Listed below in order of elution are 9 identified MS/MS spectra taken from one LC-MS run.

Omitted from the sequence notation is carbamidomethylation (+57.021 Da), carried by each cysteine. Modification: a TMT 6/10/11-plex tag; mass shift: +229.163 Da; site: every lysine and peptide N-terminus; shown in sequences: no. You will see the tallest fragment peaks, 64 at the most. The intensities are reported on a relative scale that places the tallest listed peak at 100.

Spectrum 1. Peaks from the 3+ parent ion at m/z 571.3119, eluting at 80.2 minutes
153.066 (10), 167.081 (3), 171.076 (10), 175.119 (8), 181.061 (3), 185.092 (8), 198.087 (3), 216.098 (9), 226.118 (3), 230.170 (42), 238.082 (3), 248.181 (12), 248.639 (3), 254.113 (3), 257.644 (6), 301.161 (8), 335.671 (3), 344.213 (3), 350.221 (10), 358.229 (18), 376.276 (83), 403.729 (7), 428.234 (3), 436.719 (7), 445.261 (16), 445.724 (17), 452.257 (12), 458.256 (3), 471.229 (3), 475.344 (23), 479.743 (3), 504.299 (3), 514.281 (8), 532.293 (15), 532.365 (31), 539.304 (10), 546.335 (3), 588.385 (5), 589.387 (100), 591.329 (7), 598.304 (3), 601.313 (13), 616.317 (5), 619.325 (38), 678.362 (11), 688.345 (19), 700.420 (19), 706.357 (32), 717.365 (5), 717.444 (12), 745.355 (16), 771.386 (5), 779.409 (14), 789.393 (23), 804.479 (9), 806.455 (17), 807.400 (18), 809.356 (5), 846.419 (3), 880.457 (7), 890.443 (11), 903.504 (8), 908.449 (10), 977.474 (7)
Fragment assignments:
376.276 → y1 +K
475.344 → y2 +V
532.365 → y3 +G
589.387 → y4 +G
717.444 → y5 +Q
804.479 → y6 +S
358.229 → b1 +Q
445.261 → b2 +S
532.293 → b3 +S
619.325 → b4 +S
706.357 → b5 +S
807.400 → b6 +T
908.449 → b7 +T
700.420 → y5-17
428.234 → b2-17
514.281 → b3-18
601.313 → b4-18
688.345 → b5-18
789.393 → b6-18
890.443 → b7-18
977.474 → b8-18
504.299 → a3
591.329 → a4
678.362 → a5
779.409 → a6
880.457 → a7
198.087 → SQ-18 internal
216.098 → SQ internal
230.170 → whole tag
Best hit: QSSSSTTSQGGVK, 99%
Modified residues: only the fixed ones | Chemical formula: C64[13C]8H124N18[15N]2O27 | Precursor mass error: -0.9 ppm | Explained intensity: 72% | Stretches of unproven order: none

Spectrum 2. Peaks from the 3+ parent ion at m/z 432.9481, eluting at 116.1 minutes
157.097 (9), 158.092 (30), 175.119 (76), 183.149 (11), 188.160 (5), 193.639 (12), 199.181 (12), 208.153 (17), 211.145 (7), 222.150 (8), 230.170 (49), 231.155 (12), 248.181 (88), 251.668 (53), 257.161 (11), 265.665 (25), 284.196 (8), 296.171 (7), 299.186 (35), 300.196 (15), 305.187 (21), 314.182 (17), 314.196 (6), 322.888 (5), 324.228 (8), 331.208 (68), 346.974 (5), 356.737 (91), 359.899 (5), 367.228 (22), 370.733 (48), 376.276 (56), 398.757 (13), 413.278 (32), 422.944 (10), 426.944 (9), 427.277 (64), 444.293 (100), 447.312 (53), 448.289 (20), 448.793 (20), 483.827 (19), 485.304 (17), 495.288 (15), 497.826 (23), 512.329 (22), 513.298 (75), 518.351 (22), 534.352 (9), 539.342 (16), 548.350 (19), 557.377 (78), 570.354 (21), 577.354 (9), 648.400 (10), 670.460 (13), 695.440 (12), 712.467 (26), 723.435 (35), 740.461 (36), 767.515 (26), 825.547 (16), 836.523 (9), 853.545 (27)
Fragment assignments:
175.119 → y1 +R
331.208 → y3 +GV
444.293 → y4 +I
557.377 → y5 +L
670.460 → y6 +L
767.515 → y7 +P
193.639 → b1^2 +R
222.150 → b2^2 +G
265.665 → b3^2 +S
314.196 → b4^2 +P
740.461 → b5 +L
370.733 → b5^2
853.545 → b6 +L
427.277 → b6^2
512.329 → b8^2 +IG
158.092 → y1-17
257.161 → y2-17
314.182 → y3-17
513.298 → b3-17
305.187 → b4-18^2
723.435 → b5-17
836.523 → b6-17
712.467 → a5
825.547 → a6
426.944 → parent-18^3
157.097 → GV internal
183.149 → PL-28 internal
211.145 → PL internal
284.196 → LIG internal
324.228 → PLL internal
230.170 → whole tag
Best hit: RGSPLLIGVR, 99%
Modified residues: only the fixed ones | Chemical formula: C55[13C]4H106N17[15N]O14 | Precursor mass error: -1.2 ppm | Explained intensity: 55% | Stretches of unproven order: none

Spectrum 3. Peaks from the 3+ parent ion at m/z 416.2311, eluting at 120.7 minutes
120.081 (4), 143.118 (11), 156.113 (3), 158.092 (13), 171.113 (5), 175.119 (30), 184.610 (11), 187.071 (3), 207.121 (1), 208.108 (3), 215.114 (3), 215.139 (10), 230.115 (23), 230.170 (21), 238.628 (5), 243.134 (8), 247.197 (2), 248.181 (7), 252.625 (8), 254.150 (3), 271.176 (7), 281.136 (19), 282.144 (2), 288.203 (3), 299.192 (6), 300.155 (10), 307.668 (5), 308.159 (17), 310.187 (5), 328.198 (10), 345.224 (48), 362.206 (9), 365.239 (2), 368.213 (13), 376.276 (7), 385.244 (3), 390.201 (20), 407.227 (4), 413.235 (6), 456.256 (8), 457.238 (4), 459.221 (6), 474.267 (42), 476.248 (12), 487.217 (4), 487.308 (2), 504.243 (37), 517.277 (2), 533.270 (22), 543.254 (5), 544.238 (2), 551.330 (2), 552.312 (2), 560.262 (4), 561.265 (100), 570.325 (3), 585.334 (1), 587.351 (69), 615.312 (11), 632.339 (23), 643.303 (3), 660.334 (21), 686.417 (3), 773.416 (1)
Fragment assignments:
175.119 → y1 +R
288.203 → y2 +I
345.224 → y3 +G
474.267 → y4 +E
587.351 → y5 +L
686.417 → y6 +V
390.201 → b1 +C
504.243 → b2 +N
561.265 → b3 +G
660.334 → b4 +V
773.416 → b5 +L
158.092 → y1-17
271.176 → y2-17
328.198 → y3-17
456.256 → y4-18
457.238 → y4-17
570.325 → y5-17
487.217 → b2-17
543.254 → b3-18
544.238 → b3-17
643.303 → b4-17
362.206 → a1
476.248 → a2
533.270 → a3
632.339 → a4
143.118 → GI-28 internal
171.113 → GI internal
187.071 → EG internal
215.139 → LE-28 internal
243.134 → LE internal
282.144 → LEG-18 internal
300.155 → LEG internal
230.170 → whole tag
Best hit: CNGVLEGIR, 99%
Modified residues: only the fixed ones | Chemical formula: C49[13C]4H92N15[15N]O16S | Precursor mass error: +1.0 ppm | Explained intensity: 75% | Stretches of unproven order: none

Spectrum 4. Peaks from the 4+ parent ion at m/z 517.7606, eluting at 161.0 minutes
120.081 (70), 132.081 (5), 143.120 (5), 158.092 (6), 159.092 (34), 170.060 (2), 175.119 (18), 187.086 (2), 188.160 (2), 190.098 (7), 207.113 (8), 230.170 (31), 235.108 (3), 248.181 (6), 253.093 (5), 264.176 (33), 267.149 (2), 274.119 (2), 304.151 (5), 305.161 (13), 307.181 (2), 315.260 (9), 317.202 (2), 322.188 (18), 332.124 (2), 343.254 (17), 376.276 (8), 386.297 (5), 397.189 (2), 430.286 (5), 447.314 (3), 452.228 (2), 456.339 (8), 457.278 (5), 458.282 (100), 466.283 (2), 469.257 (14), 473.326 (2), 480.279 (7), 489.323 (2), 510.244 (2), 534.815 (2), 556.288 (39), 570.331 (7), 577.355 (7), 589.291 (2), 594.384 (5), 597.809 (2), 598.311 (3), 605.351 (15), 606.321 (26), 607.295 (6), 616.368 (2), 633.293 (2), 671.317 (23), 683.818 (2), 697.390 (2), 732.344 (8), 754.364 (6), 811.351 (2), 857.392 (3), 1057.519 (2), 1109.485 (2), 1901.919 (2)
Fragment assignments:
175.119 → y1 +R
322.188 → y2 +F
469.257 → y3 +F
556.288 → y4 +S
671.317 → y5 +D
857.392 → y6 +W
1109.485 → y8 +HD
633.293 → y9^2 +R
683.818 → y10^2 +T
732.344 → y11^2 +P
343.254 → b1 +I
458.282 → b2 +D
605.351 → b3 +F
480.279 → b6^2 +PTR
606.321 → b8^2 +HD
158.092 → y1-17
305.161 → y2-17
452.228 → y3-17
597.809 → b8-17^2
315.260 → a1
430.286 → a2
577.355 → a3
207.113 → SF-28 internal
235.108 → SF internal
253.093 → HD internal
510.244 → TRHD internal
607.295 → PTRHD internal
120.081 → imm F
159.092 → imm W
230.170 → whole tag
598.311 → b8-17^2+i
Best hit: IDFPTRHDWDSFFR, 99%
Modified residues: only the fixed ones | Chemical formula: C94[13C]4H135N24[15N]O25 | Precursor mass error: -1.6 ppm | Explained intensity: 77% | Stretches of unproven order: H7-D8

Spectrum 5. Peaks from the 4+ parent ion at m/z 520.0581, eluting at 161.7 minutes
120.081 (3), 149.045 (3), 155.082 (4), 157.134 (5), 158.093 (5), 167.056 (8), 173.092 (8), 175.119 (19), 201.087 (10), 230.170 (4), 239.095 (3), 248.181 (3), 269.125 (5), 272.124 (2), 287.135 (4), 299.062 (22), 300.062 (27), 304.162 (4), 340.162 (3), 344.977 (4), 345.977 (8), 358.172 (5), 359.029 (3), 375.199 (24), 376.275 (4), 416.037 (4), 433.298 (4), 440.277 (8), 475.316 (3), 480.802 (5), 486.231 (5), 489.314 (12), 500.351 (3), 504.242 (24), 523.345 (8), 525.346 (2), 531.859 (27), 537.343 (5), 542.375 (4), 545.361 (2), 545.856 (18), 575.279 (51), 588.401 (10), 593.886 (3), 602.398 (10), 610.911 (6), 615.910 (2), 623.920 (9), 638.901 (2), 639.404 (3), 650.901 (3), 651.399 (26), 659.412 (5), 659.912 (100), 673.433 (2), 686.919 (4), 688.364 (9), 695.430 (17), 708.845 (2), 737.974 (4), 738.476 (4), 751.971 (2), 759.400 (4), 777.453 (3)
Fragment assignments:
175.119 → y1 +R
304.162 → y2 +E
375.199 → y3 +A
504.242 → y4 +E
575.279 → y5 +A
688.364 → y6 +L
759.400 → y7 +A
542.375 → b2 +RR
489.314 → b7^2
545.856 → b8^2 +L
602.398 → b9^2 +L
659.912 → b10^2 +D
440.277 → b10^3
695.430 → b11^2 +A
751.971 → b12^2 +L
158.093 → y1-17
287.135 → y2-17
358.172 → y3-17
486.231 → y4-18
525.346 → b2-17
480.802 → b7-17^2
537.343 → b8-17^2
593.886 → b9-17^2
650.901 → b10-18^2
651.399 → b10-17^2
686.919 → b11-17^2
173.092 → AE-28 internal
201.087 → AE internal
272.124 → AEA internal
230.170 → whole tag
Best hit: RRPPLAGLLDALAEAER, 99%
Modified residues: only the fixed ones | Chemical formula: C88[13C]4H158N27[15N]O26 | Precursor mass error: +1.3 ppm | Explained intensity: 66% | Stretches of unproven order: R1-R2, P3-G7

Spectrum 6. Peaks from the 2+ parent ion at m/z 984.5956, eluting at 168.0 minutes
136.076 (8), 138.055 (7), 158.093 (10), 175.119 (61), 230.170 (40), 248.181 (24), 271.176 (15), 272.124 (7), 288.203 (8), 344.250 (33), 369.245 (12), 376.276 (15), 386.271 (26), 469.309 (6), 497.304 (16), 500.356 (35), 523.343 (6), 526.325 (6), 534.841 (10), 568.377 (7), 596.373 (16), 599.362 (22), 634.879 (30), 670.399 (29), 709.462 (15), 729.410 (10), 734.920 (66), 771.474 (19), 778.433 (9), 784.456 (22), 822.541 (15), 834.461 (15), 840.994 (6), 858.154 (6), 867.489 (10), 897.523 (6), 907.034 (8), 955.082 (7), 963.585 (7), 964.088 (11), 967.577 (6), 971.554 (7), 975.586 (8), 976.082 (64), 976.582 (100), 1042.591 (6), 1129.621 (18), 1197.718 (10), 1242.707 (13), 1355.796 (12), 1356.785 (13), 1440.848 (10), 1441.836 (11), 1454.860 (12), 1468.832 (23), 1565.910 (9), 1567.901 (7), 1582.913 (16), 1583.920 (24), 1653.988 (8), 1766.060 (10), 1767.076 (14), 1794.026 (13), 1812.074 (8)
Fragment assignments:
175.119 → y1 +R
288.203 → y2 +L
500.356 → y4 +VI
771.474 → y7 +AAE
971.554 → y9 +AE
1042.591 → y10 +A
1129.621 → y11 +S
1242.707 → y12 +L
1355.796 → y13 +L
1454.860 → y14 +V
1582.913 → y15 +Q
386.271 → b1 +R
534.841 → b8^2
1197.718 → b9 +E
599.362 → b9^2
634.879 → b10^2 +A
670.399 → b11^2 +A
1468.832 → b12 +E
734.920 → b12^2
1567.901 → b13 +V
784.456 → b13^2
840.994 → b14^2 +I
158.093 → y1-17
271.176 → y2-17
497.304 → b2-17
596.373 → b3-17
709.462 → b4-17
822.541 → b5-17
526.325 → b8-17^2
975.586 → parent-18^2
976.082 → parent-17^2
272.124 → AAE internal
230.170 → whole tag
976.582 → parent-17^2+i
1583.920 → y15+i
Best hit: RQVLLSAAEAAEVILR, 99%
Modified residues: only the fixed ones | Chemical formula: C84[13C]4H155N24[15N]O25 | Precursor mass error: +1.8 ppm | Explained intensity: 72% | Stretches of unproven order: none

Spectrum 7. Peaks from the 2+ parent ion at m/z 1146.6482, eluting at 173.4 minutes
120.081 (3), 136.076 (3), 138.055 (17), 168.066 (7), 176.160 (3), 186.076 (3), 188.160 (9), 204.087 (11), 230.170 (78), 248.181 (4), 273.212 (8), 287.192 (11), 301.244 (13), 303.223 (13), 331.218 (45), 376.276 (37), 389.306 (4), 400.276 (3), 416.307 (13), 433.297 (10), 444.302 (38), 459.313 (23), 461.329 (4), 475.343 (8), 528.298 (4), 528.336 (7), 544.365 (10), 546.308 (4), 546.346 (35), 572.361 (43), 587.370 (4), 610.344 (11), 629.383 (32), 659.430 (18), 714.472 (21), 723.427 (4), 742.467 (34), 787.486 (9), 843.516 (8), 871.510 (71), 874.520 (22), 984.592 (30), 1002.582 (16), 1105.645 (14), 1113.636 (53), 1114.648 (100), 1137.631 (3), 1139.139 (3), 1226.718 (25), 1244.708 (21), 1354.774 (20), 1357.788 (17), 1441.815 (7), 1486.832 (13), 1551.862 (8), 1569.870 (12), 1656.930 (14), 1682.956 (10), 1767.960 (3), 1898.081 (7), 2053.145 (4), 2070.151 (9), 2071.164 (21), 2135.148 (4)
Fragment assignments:
376.276 → y1 +K
610.344 → y3 +SM(ox)
723.427 → y4 +L
331.218 → b1 +T
444.302 → b2 +L
572.361 → b3 +Q
629.383 → b4 +G
742.467 → b5 +L
871.510 → b6 +E
984.592 → b7 +I
1113.636 → b8 +E
1226.718 → b9 +L
1354.774 → b10 +Q
1441.815 → b11 +S
1569.870 → b12 +Q
1682.956 → b13 +L
459.313 → y2-64
546.346 → y3-64
659.430 → y4-64
787.486 → y5-64
874.520 → y6-64
1002.582 → y7-64
1244.708 → y9-64
1357.788 → y10-64
1486.832 → y11-64
1656.930 → y13-64
1898.081 → y15-64
1551.862 → b12-18
303.223 → a1
416.307 → a2
544.365 → a3
714.472 → a5
843.516 → a6
1114.648 → parent-64^2
230.170 → whole tag
Best hit: TLQGLEIELQSQLSM(ox)K, 85%; TIQGLEIELQSQLSM(ox)K, 15%
Modified residues: oxidation on M15 | Chemical formula: C94[13C]8H176N22[15N]2O32S | Precursor mass error: +0.3 ppm | Explained intensity: 82% | Stretches of unproven order: S14-M15

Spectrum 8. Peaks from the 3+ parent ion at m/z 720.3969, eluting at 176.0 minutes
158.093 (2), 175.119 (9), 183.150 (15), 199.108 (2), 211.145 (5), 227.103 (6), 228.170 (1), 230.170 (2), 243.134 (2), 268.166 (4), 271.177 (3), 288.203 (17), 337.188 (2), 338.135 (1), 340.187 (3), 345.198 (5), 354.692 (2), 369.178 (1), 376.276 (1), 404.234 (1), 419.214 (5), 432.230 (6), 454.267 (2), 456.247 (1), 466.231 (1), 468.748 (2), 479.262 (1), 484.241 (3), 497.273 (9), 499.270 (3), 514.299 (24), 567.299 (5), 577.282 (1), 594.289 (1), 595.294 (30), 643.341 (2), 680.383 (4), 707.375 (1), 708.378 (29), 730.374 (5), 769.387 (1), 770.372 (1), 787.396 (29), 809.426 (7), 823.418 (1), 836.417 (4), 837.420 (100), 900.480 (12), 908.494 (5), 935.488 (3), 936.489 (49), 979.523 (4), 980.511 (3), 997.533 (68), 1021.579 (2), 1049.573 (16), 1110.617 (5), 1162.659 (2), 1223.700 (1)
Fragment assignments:
175.119 → y1 +R
288.203 → y2 +L
514.299 → y4 +PE
643.341 → y5 +E
730.374 → y6 +S
787.396 → y7 +G
900.480 → y8 +L
997.533 → y9 +P
499.270 → y9^2
1110.617 → y10 +L
1223.700 → y11 +L
345.198 → b1 +D
432.230 → b2 +S
595.294 → b3 +Y
708.378 → b4 +I
837.420 → b5 +E
936.489 → b6 +V
1049.573 → b7 +L
1162.659 → b8 +L
158.093 → y1-17
271.177 → y2-17
497.273 → y4-17
769.387 → y7-18
770.372 → y7-17
979.523 → y9-18
980.511 → y9-17
577.282 → b3-18
404.234 → a2
567.299 → a3
680.383 → a4
809.426 → a5
908.494 → a6
1021.579 → a7
183.150 → LP-28 internal
199.108 → EP-28 internal
211.145 → LP internal
227.103 → EP internal
243.134 → IE internal
268.166 → PLG internal
340.187 → PEL internal
484.241 → PLGSE internal
230.170 → whole tag
Best hit: DSYIEVLLPLGSEPELR, 99%
Modified residues: only the fixed ones | Chemical formula: C95[13C]4H160N21[15N]O31 | Precursor mass error: -1.7 ppm | Explained intensity: 94% | Stretches of unproven order: P14-E15

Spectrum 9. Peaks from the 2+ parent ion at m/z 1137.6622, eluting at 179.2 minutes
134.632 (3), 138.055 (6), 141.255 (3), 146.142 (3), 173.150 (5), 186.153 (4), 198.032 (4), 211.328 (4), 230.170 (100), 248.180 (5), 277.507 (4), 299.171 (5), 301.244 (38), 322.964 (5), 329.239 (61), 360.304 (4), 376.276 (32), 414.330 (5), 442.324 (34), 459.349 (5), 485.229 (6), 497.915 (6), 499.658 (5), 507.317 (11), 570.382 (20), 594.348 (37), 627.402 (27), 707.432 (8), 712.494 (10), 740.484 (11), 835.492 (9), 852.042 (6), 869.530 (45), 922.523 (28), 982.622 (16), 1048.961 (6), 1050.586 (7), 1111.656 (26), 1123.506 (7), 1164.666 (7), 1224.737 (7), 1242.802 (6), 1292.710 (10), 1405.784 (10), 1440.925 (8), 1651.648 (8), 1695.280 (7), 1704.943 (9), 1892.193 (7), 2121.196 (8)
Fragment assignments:
376.276 → y1 +K
507.317 → y2 +M
594.348 → y3 +S
707.432 → y4 +L
835.492 → y5 +Q
922.523 → y6 +S
1050.586 → y7 +Q
1292.710 → y9 +EL
1405.784 → y10 +I
1704.943 → y13 +GLE
329.239 → b1 +V
442.324 → b2 +L
570.382 → b3 +Q
627.402 → b4 +G
740.484 → b5 +L
869.530 → b6 +E
982.622 → b7 +I
1111.656 → b8 +E
1224.737 → b9 +L
301.244 → a1
414.330 → a2
712.494 → a5
299.171 → LQG internal
230.170 → whole tag
Best hit: VLQGLEIELQSQLSMK, 99%
Modified residues: only the fixed ones | Chemical formula: C95[13C]8H178N22[15N]2O30S | Precursor mass error: +1.2 ppm | Explained intensity: 80% | Stretches of unproven order: none

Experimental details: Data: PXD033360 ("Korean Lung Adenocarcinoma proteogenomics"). The sample originates from Homo sapiens. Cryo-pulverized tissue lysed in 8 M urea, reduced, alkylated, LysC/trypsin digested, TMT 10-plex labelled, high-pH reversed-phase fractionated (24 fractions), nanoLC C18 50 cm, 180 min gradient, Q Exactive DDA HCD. Conditions of this sample: material: lung tissue; clinical group: never-smoker lung adenocarcinoma without EGFR or ALK alteration; extract: tryptic peptides, high-pH reversed-phase fraction, global proteome; fraction: 12. Digestion of the proteins employed trypsin. MS instrument: Q Exactive | fragmentation: HCD.